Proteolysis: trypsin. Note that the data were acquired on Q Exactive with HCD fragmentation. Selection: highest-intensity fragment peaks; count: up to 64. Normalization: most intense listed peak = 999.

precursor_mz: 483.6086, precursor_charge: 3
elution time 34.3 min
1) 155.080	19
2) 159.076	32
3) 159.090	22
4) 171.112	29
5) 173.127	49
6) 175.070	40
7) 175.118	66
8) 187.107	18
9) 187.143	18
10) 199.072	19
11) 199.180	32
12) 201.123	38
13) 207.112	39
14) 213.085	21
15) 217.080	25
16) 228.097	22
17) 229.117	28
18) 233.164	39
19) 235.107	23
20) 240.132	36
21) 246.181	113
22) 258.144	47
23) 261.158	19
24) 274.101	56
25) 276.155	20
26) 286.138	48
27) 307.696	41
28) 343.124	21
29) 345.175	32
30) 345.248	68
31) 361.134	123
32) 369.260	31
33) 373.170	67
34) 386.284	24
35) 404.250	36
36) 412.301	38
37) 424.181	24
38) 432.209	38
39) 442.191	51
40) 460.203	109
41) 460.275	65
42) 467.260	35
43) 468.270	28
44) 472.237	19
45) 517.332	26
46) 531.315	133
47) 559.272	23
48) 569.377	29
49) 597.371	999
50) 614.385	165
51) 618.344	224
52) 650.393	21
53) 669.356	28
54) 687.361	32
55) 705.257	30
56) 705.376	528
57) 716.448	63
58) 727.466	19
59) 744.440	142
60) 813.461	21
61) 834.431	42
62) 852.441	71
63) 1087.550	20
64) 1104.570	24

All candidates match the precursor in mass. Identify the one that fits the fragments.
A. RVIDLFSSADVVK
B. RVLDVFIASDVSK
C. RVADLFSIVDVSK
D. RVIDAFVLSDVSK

A fits best. Count of matched b and y ions: 12 for A, 1 for B, 0 for C and 1 for D.

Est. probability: 0.99
Peak labels: 159.08: int. SA, 173.13: y3(2+), 175.07: int. SS, 201.12: int. ID-CO, 207.11: int. FS-CO, 229.12: int. ID, 233.16: int. LF-CO, 235.11: int. FS, 246.18: y2, 261.16: int. LF, 274.10: int. SAD, 286.14: int. ADV, 345.25: y3, 361.13: int. SSAD, 369.26: b3, 373.17: int. SADV, 460.28: y4, 467.26: b4-NH3, 531.32: y5, 569.38: a5, 597.37: b5, 618.34: y6, 687.36: y7-H2O, 705.38: y7, 716.45: a6, 744.44: b6, 813.46: b7-H2O, 834.43: y8-H2O, 852.44: y8, 1087.55: b10-NH3, 1104.57: b10